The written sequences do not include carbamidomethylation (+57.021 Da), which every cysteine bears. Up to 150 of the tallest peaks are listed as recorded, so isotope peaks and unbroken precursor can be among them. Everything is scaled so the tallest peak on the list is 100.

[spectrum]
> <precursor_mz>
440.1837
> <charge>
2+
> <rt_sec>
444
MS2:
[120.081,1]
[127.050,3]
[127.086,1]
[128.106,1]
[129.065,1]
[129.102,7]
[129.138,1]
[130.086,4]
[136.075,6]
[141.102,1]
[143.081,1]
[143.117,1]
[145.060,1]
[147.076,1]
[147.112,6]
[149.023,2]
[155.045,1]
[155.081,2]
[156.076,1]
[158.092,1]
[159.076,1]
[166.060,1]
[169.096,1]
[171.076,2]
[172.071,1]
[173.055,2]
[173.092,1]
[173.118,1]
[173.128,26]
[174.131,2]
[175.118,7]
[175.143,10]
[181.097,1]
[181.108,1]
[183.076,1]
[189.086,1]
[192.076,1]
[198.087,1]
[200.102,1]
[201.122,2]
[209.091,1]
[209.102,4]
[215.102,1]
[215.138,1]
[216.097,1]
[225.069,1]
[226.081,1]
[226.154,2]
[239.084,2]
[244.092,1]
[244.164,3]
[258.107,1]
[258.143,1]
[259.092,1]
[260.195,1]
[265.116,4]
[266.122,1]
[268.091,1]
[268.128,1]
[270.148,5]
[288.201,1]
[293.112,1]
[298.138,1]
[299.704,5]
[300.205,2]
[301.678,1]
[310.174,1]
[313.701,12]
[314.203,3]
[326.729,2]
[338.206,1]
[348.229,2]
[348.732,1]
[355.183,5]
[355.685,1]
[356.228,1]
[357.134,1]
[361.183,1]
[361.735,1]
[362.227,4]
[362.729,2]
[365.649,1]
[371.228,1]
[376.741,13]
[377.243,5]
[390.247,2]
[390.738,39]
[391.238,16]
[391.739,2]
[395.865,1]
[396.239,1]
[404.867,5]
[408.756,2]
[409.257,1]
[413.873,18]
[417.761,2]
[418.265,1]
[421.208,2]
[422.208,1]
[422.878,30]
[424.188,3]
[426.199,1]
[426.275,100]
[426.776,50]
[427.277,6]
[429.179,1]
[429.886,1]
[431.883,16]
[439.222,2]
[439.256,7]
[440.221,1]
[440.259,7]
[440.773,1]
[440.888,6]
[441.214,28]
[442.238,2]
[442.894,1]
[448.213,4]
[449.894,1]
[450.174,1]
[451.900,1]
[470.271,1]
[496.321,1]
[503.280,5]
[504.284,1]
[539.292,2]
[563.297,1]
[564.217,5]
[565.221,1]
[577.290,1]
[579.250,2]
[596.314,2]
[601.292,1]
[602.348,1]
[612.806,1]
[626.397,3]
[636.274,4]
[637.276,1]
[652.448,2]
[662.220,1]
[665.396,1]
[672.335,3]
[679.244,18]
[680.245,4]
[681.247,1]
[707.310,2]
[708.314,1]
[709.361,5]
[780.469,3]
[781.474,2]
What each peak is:
175.118 → y1
636.274 → y6
448.213 → y4
173.055 → b2
579.250 → y5
707.310 → y7
637.276 → y6+i
244.092 → b3
145.060 → a2
155.045 → b2-H2O
158.092 → y1-NH3
361.183 → y3
226.081 → b3-H2O
708.314 → y7+i
216.097 → a3
Peptide: GDAGMSGER (90%)
Modified residues: none
Elemental formula: C32H54N12O15S
Precursor error: -2.7 ppm
Bond coverage: 6 of 8
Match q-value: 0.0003
Protein: Collagen alpha-2(IV) chain (Col4a2, P08122)
Protein positions: 885-893
Measured neutral mass: 878.353 Da
Stretches of unproven order: G1-D2, G7-E8

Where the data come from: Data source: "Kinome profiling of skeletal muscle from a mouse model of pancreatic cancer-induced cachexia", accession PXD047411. Sampled organism(s): Mus musculus. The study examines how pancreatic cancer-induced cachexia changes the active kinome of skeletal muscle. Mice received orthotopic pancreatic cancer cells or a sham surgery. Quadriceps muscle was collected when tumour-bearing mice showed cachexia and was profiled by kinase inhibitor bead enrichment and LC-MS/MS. Recorded for this sample: strain: C57BL/6J; material: quadriceps muscle; extract: multiplexed kinase inhibitor bead enrichment. Digestion was done with trypsin. The mass spectrometer used was Q Exactive HF, with HCD as the fragmentation method.